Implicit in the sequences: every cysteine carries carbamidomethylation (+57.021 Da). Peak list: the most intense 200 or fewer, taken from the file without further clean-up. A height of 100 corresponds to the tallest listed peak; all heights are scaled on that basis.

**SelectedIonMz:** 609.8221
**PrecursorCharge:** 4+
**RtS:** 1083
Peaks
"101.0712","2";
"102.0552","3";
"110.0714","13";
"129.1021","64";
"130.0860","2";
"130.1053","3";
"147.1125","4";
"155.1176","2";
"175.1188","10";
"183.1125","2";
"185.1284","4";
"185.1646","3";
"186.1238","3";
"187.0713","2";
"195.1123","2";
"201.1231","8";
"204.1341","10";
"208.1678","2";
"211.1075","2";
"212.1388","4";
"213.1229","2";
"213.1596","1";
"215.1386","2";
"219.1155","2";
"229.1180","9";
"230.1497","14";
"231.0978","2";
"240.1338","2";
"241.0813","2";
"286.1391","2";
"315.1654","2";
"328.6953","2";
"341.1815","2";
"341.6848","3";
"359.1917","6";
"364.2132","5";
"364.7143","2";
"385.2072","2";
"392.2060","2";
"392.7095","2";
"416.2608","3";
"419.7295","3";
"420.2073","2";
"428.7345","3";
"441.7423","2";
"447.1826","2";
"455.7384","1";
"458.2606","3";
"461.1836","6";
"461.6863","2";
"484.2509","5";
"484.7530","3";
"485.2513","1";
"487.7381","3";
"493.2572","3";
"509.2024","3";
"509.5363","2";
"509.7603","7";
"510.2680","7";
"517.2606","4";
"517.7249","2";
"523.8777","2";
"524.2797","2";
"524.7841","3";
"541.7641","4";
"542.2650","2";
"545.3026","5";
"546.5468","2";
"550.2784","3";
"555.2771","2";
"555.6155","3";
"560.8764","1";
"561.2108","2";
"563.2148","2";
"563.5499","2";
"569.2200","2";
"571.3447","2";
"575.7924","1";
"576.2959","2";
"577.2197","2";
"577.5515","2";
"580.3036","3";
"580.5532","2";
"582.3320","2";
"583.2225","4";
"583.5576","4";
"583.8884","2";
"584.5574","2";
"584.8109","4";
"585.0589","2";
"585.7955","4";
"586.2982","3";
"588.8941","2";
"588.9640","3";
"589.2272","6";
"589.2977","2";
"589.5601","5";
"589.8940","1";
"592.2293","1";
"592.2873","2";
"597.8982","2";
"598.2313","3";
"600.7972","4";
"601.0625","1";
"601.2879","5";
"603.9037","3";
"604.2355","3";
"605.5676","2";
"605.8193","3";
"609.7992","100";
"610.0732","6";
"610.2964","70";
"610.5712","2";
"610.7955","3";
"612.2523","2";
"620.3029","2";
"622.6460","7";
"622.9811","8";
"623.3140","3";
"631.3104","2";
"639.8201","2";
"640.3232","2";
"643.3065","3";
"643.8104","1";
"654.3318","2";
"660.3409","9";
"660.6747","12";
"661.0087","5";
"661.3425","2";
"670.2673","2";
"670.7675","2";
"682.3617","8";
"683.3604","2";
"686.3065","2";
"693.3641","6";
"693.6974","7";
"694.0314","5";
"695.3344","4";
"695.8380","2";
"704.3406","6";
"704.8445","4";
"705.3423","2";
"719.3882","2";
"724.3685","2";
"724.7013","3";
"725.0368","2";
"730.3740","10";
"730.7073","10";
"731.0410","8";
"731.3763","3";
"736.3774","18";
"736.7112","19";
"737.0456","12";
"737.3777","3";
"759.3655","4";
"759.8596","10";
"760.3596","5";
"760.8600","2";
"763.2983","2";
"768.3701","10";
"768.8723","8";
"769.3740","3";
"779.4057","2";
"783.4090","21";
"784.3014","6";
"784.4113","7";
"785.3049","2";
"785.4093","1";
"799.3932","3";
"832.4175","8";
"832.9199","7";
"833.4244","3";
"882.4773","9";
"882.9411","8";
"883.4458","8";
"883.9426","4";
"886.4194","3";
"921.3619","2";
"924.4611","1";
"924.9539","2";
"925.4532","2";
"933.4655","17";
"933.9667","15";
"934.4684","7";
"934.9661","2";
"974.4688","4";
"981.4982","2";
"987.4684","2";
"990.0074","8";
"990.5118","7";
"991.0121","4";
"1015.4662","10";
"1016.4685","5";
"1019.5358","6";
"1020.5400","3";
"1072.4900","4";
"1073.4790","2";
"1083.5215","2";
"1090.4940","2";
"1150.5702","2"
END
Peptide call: TKEVITTKQEQMHVTHEQIR - 99%
Modified residues: none
Monoisotopic mass: 2435.2591 Da
Precursor mass error: +0.1 ppm
Explained intensity: 47%
Bonds covered: 18 of 19
From protein: Titin (TTN, Q8WZ42)
Observed mass: 2435.259 Da
Fragment ions: imm Q 101.0712; imm E 102.0552; imm H 110.0714; y1 175.1188; int VT-H2O 183.1125; int VI-CO 185.1646; int VT 201.1231; int EV-H2O 211.1075; b2-H2O 212.1388; b2-NH3 213.1229; int VI 213.1596; int IT 215.1386; int EV 229.1180; b2 230.1497; b3-H2O 341.1815; y5^2 341.6848; b3 359.1917; y6^2 392.2060; y6^2 isotope 392.7095; y3 416.2608; y7^2 441.7423; b4 458.2606; y4 545.3026; y13^3 555.2771; y13^3 isotope 555.6155; b5 571.3447; y9^2 575.7924; y9^2 isotope 576.2959; y19^4 584.5574; y19^4 isotope 584.8109; y19^4 2nd isotope 585.0589; y14^3 588.9640; y14^3 isotope 589.2977; precursor-NH3^4 605.5676; precursor-NH3^4 isotope 605.8193; y15^3 622.6460; y15^3 isotope 622.9811; y15^3 2nd isotope 623.3140; y10-NH3^2 631.3104; y10^2 639.8201; y10^2 isotope 640.3232; y16^3 660.3409; y16^3 isotope 660.6747; y16^3 2nd isotope 661.0087; y16^3 3rd isotope 661.3425; y5 682.3617; y5 isotope 683.3604; y17^3 693.3641; y17^3 isotope 693.6974; y17^3 2nd isotope 694.0314; y11-H2O^2 695.3344; y11-H2O^2 isotope 695.8380; y11^2 704.3406; y11^2 isotope 704.8445; y11^2 2nd isotope 705.3423; y18^3 736.3774; y18^3 isotope 736.7112; y18^3 2nd isotope 737.0456; y18^3 3rd isotope 737.3777; y12-H2O^2 759.3655; y12-NH3^2 759.8596; y12-NH3^2 isotope 760.3596; y12-NH3^2 2nd isotope 760.8600; y12^2 768.3701; y12^2 isotope 768.8723; y12^2 2nd isotope 769.3740; y6 783.4090; y6 isotope 784.4113; y6 2nd isotope 785.4093; y13^2 832.4175; y13^2 isotope 832.9199; y13^2 2nd isotope 833.4244; y7 882.4773; y14^2 882.9411; y14^2 isotope 883.4458; y14^2 2nd isotope 883.9426; y15-H2O^2 924.4611; y15-NH3^2 924.9539; y15-NH3^2 isotope 925.4532; y15^2 933.4655; y15^2 isotope 933.9667; y15^2 2nd isotope 934.4684; y15^2 3rd isotope 934.9661; y16-NH3^2 981.4982; y16^2 990.0074; y16^2 isotope 990.5118; y16^2 2nd isotope 991.0121; y8 1019.5358; y8 isotope 1020.5400; y9 1150.5702
Likely co-fragmented peptide: AEERAELSEGK/2 at m/z 609.80, with y1 147.1125; y2 204.1341; y4 420.2073; b6 686.3065; b7 799.3932; b8 886.4194; b9 1015.4662; b10 1072.4900

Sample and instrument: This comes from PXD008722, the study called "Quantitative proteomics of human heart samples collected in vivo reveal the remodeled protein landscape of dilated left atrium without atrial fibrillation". Sample source (organism): Homo sapiens. Conditions of this sample: material: right atrium biopsy; clinical group: mitral valve regurgitation; fraction: 3. Digested with trypsin. Peptides were fragmented with HCD and the spectra were recorded on Q Exactive.